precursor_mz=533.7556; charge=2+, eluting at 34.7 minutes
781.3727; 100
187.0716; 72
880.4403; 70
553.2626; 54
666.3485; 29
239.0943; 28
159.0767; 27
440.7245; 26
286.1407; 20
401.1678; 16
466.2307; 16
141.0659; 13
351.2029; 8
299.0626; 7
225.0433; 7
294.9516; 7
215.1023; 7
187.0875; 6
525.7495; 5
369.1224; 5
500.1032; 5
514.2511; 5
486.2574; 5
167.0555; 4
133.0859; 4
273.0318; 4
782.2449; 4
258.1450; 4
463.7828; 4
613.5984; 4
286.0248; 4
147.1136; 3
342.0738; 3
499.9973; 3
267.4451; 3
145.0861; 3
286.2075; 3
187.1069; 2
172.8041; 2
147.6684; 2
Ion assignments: 147.11 is y1, 351.20 is y3, 466.23 is y4, 553.26 is y5, 666.35 is y6, 781.37 is y7, 880.44 is y8, 440.72 is y8 2+, 187.07 is b2, 286.14 is b3, 401.17 is b4, 514.25 is b5, 159.08 is a2, 258.15 is a3, 486.26 is a5, 187.11 is internal VD-CO, 215.10 is internal VD
Call: GEVDISN(deam)GFK (prob. 0.99)
Modifications: deamidation on N7
Elemental formula: C46H71N11O18
Matched intensity: 78%
Backbone bonds with an ion: 7 of 9
From protein: Ubiquitin carboxyl-terminal hydrolase 16 (USP16, Q9Y5T5)
Residues: 568-577

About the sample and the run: Sampled organism(s): Homo sapiens. Fragmentation was done with HCD.